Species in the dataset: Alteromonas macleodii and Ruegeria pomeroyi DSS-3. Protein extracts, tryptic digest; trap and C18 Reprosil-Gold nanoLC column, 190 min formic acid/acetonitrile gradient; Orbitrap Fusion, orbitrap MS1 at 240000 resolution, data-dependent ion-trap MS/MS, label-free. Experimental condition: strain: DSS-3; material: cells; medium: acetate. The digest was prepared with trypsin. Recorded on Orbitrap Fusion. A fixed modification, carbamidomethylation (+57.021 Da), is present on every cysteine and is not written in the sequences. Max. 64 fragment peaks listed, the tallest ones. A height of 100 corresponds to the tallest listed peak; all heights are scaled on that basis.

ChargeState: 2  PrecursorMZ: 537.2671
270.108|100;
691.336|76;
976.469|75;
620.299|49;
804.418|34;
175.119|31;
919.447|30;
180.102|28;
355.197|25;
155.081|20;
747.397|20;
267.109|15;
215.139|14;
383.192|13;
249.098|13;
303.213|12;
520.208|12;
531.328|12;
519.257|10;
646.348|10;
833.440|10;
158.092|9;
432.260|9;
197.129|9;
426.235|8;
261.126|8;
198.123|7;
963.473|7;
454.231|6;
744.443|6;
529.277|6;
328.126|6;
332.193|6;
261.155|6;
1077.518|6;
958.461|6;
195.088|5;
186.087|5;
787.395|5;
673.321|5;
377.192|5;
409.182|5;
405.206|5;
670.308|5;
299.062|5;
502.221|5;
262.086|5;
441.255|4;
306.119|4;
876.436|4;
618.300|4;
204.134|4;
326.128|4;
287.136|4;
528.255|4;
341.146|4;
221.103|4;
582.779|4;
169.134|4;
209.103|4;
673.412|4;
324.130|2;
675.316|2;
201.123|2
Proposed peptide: PGDLATNTER (99%)
Elemental formula: C43H72N14O18; Theoretical neutral mass: 1072.5149 Da; Intensity explained: 62%; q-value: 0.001; Organism: Ruegeria pomeroyi; Observed mass: 1072.520 Da
Ion assignments:
* 155.081 = b2
* 158.092 = y1-NH3
* 175.119 = y1
* 270.108 = b3
* 287.136 = y2-NH3
* 355.197 = a4
* 383.192 = b4
* 405.206 = y3
* 426.235 = a5
* 454.231 = b5
* 502.221 = y4-NH3
* 519.257 = y4
* 528.255 = precursor-H2O²⁺
* 620.299 = y5
* 673.321 = y6-H2O
* 691.336 = y6
* 787.395 = y7-NH3
* 804.418 = y7
* 919.447 = y8
* 958.461 = y9-H2O
* 976.469 = y9